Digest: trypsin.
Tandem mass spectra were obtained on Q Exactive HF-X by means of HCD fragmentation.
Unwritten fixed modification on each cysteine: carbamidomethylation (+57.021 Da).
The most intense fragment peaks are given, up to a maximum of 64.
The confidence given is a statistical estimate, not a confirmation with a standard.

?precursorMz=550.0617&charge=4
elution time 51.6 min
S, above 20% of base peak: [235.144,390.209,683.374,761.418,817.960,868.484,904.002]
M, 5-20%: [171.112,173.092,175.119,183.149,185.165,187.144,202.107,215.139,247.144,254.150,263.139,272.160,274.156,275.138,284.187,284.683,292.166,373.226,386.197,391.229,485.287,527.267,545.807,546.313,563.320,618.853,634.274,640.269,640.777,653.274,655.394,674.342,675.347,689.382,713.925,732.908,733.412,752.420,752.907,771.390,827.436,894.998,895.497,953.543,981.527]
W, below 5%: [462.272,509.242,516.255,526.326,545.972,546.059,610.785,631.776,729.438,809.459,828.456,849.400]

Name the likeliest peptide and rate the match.
KYVATLGVEVRPLPFHTNR
Assignment confidence: almost certain

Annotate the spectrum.
y13(2+)	761.42
y16(2+)	904.00
y15(2+)	868.48
y14(2+)	817.96
internal YV-CO	235.14
y11(2+)	683.37
y3	390.21
y4	527.27
internal TL-CO	187.14
y10(2+)	618.85
y12(2+) 13C	733.41
y1	175.12
internal YV	263.14
y12(2+)	732.91
internal VA	171.11
b13(2+)	713.93
y5	674.34
y13-NH3(2+)	752.91
parent-NH3(4+) 13C2	546.31
internal VAT	272.16
y13-H2O(2+)	752.42
y16-H2O(2+) 13C	895.50
y6	771.39
y8	981.53
parent-NH3(4+)	545.81
b2-NH3	275.14
b2	292.17
b5	563.32
internal AT	173.09
b2-H2O	274.16
internal VAT-H2O	254.15
b3-H2O	373.23
y17(2+)	953.54
y16-H2O(2+)	895.00
y6(2+)	386.20
internal TL	215.14
parent-NH3(4+) 13C	546.06
b4	462.27